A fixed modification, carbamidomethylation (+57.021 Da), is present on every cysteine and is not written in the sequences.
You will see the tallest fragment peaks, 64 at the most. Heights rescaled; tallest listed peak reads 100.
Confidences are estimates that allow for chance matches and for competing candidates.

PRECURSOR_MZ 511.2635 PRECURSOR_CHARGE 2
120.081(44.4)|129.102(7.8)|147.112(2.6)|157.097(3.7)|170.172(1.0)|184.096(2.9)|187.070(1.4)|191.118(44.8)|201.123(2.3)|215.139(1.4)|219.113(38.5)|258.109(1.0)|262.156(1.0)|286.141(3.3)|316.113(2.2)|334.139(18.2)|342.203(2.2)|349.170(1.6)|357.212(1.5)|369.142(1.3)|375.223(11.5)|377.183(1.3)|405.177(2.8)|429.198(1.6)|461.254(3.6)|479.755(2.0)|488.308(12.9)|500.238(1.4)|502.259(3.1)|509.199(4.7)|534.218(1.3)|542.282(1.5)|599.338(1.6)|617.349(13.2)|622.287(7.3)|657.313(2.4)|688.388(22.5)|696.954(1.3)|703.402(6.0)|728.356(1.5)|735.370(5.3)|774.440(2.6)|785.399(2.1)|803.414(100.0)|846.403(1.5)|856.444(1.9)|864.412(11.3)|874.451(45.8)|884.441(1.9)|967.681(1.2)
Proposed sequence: FADAELK[Succinyl]K
Probability correct: 90%
Other contenders: none
Calculated monoisotopic mass: 1020.5128 Da | Intensity explained: 84% | Backbone bonds with an ion: 7 of 7 | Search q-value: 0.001 | Source protein: Potassium-activated aldehyde dehydrogenase, mitochondrial (ALD4, P46367) | Position in protein: 300-307 | Protein's organism: Saccharomyces cerevisiae | Specificity: one end was not made by the enzyme
Explained peaks:
* 120.081 = F immonium
* 129.102 = y1-H2O
* 147.112 = y1
* 187.070 = internal-AD
* 191.118 = a2
* 219.113 = b2
* 258.109 = internal-ADA
* 316.113 = internal-DAE
* 334.139 = b3
* 342.203 = internal-LK[Succinyl]
* 357.212 = y2-H2O
* 375.223 = y2
* 377.183 = a4
* 405.177 = b4
* 429.198 = internal-DAEL
* 488.308 = y3
* 502.259 = prec-H2O^2+
* 534.218 = b5
* 542.282 = internal-AELK[Succinyl]
* 599.338 = y4-H2O
* 617.349 = y4
* 688.388 = y5
* 785.399 = y6-H2O
* 803.414 = y6
* 856.444 = y7-H2O
* 874.451 = y7

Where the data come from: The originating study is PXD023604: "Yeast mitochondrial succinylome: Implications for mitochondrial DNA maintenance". Source species: Saccharomyces cerevisiae. Mitoplast proteins acetone-precipitated, reduced, alkylated, trypsin-digested, oxidised with H2O2, C18 SPE; 5% kept for protein background, 95% enriched with anti-succinyllysine antibody resin; LC-MS/MS on LTQ Orbitrap Elite. Enzyme used for proteolysis: trypsin. Acquired on LTQ Orbitrap Elite with HCD.